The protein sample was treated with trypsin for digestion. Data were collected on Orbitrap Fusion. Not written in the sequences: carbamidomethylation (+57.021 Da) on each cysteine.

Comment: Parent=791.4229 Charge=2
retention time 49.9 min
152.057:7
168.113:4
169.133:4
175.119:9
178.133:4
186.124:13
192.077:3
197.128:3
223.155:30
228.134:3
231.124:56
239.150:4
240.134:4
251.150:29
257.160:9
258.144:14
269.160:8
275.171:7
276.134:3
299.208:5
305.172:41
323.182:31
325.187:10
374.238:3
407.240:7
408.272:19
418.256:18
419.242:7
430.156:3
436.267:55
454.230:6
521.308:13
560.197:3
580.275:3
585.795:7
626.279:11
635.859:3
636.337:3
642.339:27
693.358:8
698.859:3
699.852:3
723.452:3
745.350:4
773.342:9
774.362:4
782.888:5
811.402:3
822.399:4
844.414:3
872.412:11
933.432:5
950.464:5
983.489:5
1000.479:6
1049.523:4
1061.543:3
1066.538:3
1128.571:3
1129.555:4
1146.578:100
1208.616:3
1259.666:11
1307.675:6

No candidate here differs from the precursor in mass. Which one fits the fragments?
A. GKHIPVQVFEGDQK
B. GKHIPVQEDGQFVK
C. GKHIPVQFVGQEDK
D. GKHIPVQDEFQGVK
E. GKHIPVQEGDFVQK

E, peptide GKHIPVQEGDFVQK. How many b and y ions does each candidate match? 11 for A, 12 for B, 9 for C, 9 for D and 17 for E.

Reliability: 99%
Peaks accounted for: y10 = 1146.578, b4 = 436.267, b3-H2O = 305.172, b3 = 323.182, int(HI-CO) = 223.155, int(HI) = 251.150, a4 = 408.272, b4-H2O = 418.256, y2-NH3 = 258.144, y4 = 521.308, b2 = 186.124, int(PVQEGD) = 626.279, y11 = 1259.666, int(PVQ) = 325.187, y2-H2O = 257.160, y6 = 693.358, y2 = 275.171, b4-NH3 = 419.242, b12 = 1307.675, int(PVQE) = 454.230, y8 = 950.464, y8-NH3 = 933.432, b2-H2O = 168.113, y10-NH3 = 1129.555, y9 = 1049.523, y7 = 822.399, int(PV-CO) = 169.133, int(QEGD) = 430.156, y3 = 374.238, y10-H2O = 1128.571, b11 = 1208.616, int(VQ) = 228.134, y12 2+ = 698.859, b10 = 1061.543, y5 = 636.337, int(PV) = 197.128